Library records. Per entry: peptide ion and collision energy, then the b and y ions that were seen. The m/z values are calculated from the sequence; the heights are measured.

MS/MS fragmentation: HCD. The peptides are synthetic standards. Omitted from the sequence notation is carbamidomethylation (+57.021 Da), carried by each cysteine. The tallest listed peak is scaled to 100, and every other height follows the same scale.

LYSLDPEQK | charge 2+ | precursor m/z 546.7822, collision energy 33
147.11 8 y1
275.17 17 y2
277.15 18 b2
364.19 6 b3
365.19 1 y6++
404.21 3 y3
501.27 100 y4
616.29 15 y5
729.38 7 y6
816.41 64 y7
946.45 7 b8
979.47 15 y8

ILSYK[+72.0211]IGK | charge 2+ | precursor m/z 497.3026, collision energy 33
147.11 8 y1
204.13 15 y2
227.18 22 b2
314.21 5 b3
317.22 34 y3
477.27 2 b4
517.33 19 y4
677.39 1 b5
680.40 14 y5
767.43 100 y6
880.51 36 y7

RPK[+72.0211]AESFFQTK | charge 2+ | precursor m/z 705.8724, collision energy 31
147.11 100 y1
248.16 90 y2
371.20 7 b6++
376.22 21 y3
454.28 4 b3
518.27 8 b8++
523.29 21 y4
525.31 3 b4
582.30 6 b9++
627.82 3 y10++
632.82 7 b10++
654.36 17 b5
670.36 12 y5
741.39 28 b6
757.39 4 y6
888.46 60 b7
1035.53 45 b8
1163.58 64 b9
1254.64 2 y10
1264.63 25 b10

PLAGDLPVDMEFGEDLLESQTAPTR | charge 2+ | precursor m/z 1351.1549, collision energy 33
175.12 18 y1
211.14 41 b2
282.18 22 b3
339.20 19 b4
373.22 35 y3
444.26 12 y4
454.23 100 b5
545.30 8 y5
567.31 28 b6
664.37 6 b7
673.36 7 y6
760.39 43 y7
763.43 9 b8
878.46 13 b9
889.44 22 y8
1002.52 17 y9
1115.61 40 y10
1230.63 18 y11
1359.68 9 y12
1416.70 42 y13
1563.76 42 y14
1692.81 17 y15
1823.85 25 y16
1938.88 16 y17

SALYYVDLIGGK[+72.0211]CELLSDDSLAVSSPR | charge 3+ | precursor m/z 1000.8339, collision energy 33
159.08 33 b2
175.12 98 y1
272.16 40 b3
272.17 23 y2
359.20 14 y3
446.24 40 y4
545.30 25 y5
616.34 33 y6
816.46 22 y8
931.48 21 y9
1133.54 100 y11
1246.63 37 y12

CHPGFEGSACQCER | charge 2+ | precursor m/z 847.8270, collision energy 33
175.12 5 y1
298.10 79 b2
452.17 4 b4
699.28 19 y12++
767.81 5 y13++
910.35 4 y7
967.37 19 y8
1096.41 12 y9
1243.48 8 y10
1300.50 11 y11
1397.56 100 y12

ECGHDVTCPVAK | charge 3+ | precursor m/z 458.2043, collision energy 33
147.11 32 y1
207.64 16 y4++
218.15 71 y2
317.22 17 y3
414.27 100 y4
513.76 4 y9++
574.30 26 y5
599.19 5 b5
622.28 4 y11++
675.35 18 y6
774.42 5 y7
799.30 5 b7
889.44 7 y8

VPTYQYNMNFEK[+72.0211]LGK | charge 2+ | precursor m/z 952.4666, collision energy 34
147.11 66 y1
197.13 65 b2
204.13 100 y2
298.18 34 b3
317.22 62 y3
517.33 41 y4
646.38 55 y5
1152.57 39 y9

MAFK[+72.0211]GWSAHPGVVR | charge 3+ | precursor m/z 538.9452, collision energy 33
175.12 47 y1
203.08 20 b2
264.17 8 y5++
274.19 4 y2
332.70 7 y6++
350.15 5 b3
411.73 10 y8++
430.28 8 y4
504.77 8 y9++
527.33 100 y5
533.28 36 y10++
633.34 21 y11++
664.39 23 y6
706.88 12 y12++
735.43 13 y7
742.39 5 y13++
822.46 33 y8
1008.54 10 y9
1065.56 38 y10
1265.67 5 y11

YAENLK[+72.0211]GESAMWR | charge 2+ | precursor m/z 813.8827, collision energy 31
175.12 27 y1
361.20 15 y2
364.15 5 b3
390.18 3 y6++
478.19 14 b4
492.24 9 y3
518.75 2 y8++
563.28 19 y4
591.28 13 b5
650.31 9 y5
732.35 1 y12++
779.35 12 y6
791.39 9 b6
836.37 100 y7
848.41 4 b7
1036.49 71 y8
1149.57 19 y9
1263.61 10 y10
1392.66 4 y11
1452.65 2 b12

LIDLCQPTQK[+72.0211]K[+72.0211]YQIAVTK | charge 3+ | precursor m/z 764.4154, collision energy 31
147.11 56 y1
227.18 66 b2
248.16 100 y2
342.20 82 b3
347.23 39 y3
418.27 72 y4
455.29 22 b4
531.35 35 y5
611.86 8 y9++
615.32 3 b5
635.33 3 b10++
659.41 38 y6
675.89 10 y10++
726.41 5 y11++
774.94 49 y12++
822.47 92 y7
918.98 13 y14++
1022.59 57 y8
1069.53 1 b9
1073.07 1 b17++
1222.70 22 y9
1350.76 2 y10
1451.81 4 y11
1548.86 18 y12